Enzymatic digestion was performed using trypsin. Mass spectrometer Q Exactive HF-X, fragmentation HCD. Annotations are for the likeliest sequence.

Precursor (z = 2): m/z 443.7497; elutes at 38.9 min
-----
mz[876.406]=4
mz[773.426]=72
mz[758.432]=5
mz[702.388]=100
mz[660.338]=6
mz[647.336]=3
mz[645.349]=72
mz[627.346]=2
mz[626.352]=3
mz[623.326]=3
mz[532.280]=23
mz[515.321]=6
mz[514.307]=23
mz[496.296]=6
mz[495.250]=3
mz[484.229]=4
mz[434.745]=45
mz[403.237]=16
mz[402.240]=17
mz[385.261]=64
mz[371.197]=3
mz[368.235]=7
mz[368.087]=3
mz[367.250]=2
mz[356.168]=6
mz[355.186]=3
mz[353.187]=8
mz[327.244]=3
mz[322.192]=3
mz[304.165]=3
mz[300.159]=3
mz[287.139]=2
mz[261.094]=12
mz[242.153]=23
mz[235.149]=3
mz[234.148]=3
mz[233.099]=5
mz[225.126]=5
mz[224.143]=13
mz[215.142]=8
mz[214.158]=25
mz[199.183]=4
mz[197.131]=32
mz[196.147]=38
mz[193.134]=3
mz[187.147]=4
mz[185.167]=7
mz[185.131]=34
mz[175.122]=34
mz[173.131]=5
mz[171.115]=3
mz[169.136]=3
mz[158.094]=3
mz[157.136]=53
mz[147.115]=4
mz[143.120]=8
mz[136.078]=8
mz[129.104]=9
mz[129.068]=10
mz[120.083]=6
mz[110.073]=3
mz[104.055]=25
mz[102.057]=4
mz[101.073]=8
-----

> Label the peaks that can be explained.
{"y1+ +R": 175.122, "y3+ +PL": 385.261, "y4+ +E": 514.307, "y5+ +M": 645.349, "y6+ +I": 758.432, "b2+ +QI": 242.153, "y1-NH3+": 158.094, "y3-H2O+": 367.250, "y3-NH3+": 368.235, "y4-H2O+": 496.296, "b2-H2O+": 224.143, "b2-NH3+": 225.126, "b3-H2O+": 355.186, "b3-NH3+": 356.168, "b4-H2O+": 484.229, "a1+": 101.073, "a2+": 214.158, "precursor-H2O++": 434.745, "internal-ME-CO": 233.099, "internal-ME": 261.094, "Imm-E": 102.057, "Imm-M": 104.055}

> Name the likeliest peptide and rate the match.
QIMEPLR
Match confidence: very high

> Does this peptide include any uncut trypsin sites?
Missed sites: 0.

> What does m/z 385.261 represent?
The ion y3+ accounts for m/z 385.261: the last 3 residues (PLR), charge 1+.

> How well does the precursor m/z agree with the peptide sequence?
Theoretical m/z = 443.7444, thus error = +12.0 ppm.

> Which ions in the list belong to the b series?
b2.